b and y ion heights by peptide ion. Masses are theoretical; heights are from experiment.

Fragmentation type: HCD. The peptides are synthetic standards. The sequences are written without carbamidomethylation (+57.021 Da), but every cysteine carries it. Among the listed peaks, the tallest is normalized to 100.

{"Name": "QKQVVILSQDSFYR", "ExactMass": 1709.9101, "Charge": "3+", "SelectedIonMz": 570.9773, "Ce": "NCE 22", "mz_values": [175.119,257.161,286.645,292.182,338.182,344.158,348.724,385.219,405.266,408.188,448.782,451.704,484.288,485.251,508.246,512.811,564.788,570.325,572.283,583.356,613.841,614.322,687.310,696.440,727.886,809.524,815.368,896.556,902.400,1015.484,1128.568], "intensity_values": [6,1,1,9,8,1,28,2,26,14,12,36,7,11,34,8,14,17,38,26,3,4,72,52,1,17,48,4,100,30,7], "label": ["y1","b2","y4++","b5++","y2","y5++","b6++","b3","b7++","y6++","b8++","y7++","b4","y3","y8++","b9++","y9++","b10++","y4","b5","b11++","y10++","y5","b6","y12++","b7","y6","b8","y7","y8","y9"]}

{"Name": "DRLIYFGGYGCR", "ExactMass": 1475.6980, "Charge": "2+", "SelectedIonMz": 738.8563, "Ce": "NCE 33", "mz_values": [175.119,272.135,335.142,335.150,385.219,392.171,498.303,555.234,612.256,661.367,669.277,681.343,808.435,816.346,865.457,922.478,979.409,1085.542,1092.493,1142.563,1205.577,1302.594], "intensity_values": [11,9,1,1,3,3,6,1,2,5,10,100,5,14,2,5,25,4,11,3,14,3], "label": ["y1","b2","y6++","y2","b3","y3","b4","y4","y5","b5","y6","y11++","b6","y7","b7","b8","y8","b9","y9","b10","y10","b11"]}

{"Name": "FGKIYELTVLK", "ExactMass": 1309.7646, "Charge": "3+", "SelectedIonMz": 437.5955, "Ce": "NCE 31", "mz_values": [147.113,260.197,333.192,359.265,446.276,460.313,573.397,582.355,702.440,738.382,851.466,865.503,978.587], "intensity_values": [86,80,27,28,17,100,44,37,28,44,14,42,18], "label": ["y1","y2","b3","y3","b4","y4","y5","y10++","y6","b6","b7","y7","y8"]}

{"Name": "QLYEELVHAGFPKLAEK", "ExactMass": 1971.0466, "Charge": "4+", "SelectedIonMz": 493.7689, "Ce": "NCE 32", "mz_values": [147.113,242.150,276.155,343.216,347.193,366.542,399.564,437.259,445.261,460.277,480.273,480.779,523.287,542.277,549.309,566.307,577.642,588.372,598.843,609.321,655.385,685.424,719.906,784.428,832.493,865.959,875.451,889.514,960.551,1097.610], "intensity_values": [52,14,10,31,24,38,7,12,10,39,17,29,10,5,100,7,19,9,31,10,20,28,43,31,9,5,3,25,18,4], "label": ["y1","b2","y2","y6++","y3","y10+++","y11+++","y12+++","y8++","y4","y13+++","y9++","y14+++","b9++","y10++","b15+++","y15+++","y5","y11++","b16+++","y12++","y6","y13++","y14++","y7","y15++","b7","y8","y9","y10"]}

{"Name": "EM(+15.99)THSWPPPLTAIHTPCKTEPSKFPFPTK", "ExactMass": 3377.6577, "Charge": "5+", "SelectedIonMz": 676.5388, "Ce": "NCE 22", "mz_values": [277.085,368.705,394.655,443.182,491.708,515.192,524.795,540.234,588.971,589.316,596.776,602.224,672.352,696.031,729.714,736.403,767.408,788.303,799.759,832.110,832.429,864.461,885.356], "intensity_values": [1,1,11,37,12,2,6,4,2,2,2,2,9,5,21,3,11,29,90,71,100,22,2], "label": ["b2","y6++","b6++","b7++","b8++","b4","y9++","b9++","y15+++","y10++","b10++","b5","y17+++","y18+++","y19+++","y6","y20+++","b6","y21+++","y22+++","y14++","y23+++","b7"]}

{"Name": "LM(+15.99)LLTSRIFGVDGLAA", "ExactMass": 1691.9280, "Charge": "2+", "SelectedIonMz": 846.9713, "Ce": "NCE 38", "mz_values": [161.092,261.127,274.176,331.198,374.211,446.225,472.784,487.295,509.788,545.293,546.318,574.828,588.343,602.314,624.363,660.370,681.876,710.387,831.476,944.560,1018.568,1091.628,1105.600,1148.650,1206.648,1247.718,1319.732,1362.745,1419.766,1432.816,1532.850], "intensity_values": [23,100,2,1,45,1,2,3,1,1,1,4,1,1,1,1,1,1,9,5,7,5,5,8,12,4,8,3,11,11,1], "label": ["y2","b2","y3","y4","b3","y5","b8++","b4","y10++","y6","b9++","b10++","b5","y7","b11++","y13++","b12++","b13++","b7","b8","y10","b9","y11","b10","y12","b11","y13","b12","b13","y14","b14"]}